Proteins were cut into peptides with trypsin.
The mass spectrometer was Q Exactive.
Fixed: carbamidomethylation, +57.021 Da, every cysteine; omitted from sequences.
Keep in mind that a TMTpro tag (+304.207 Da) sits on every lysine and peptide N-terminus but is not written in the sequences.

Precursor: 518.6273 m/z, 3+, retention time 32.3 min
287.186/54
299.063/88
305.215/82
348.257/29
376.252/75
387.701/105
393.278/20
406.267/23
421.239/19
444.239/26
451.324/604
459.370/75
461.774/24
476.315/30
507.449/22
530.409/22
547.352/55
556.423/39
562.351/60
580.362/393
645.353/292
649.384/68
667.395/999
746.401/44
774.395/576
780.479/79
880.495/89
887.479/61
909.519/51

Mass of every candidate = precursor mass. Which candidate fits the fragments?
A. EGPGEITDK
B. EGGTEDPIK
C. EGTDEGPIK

The answer is A.

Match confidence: firm, 99%
Fragment annotation:
ion	m/z
intact tag	305.22
y_1	451.32
b_4	645.35
y_3-H2O	649.38
y_3	667.40
a_5	746.40
b_5	774.40
y_4	780.48
b_6	887.48
y_5	909.52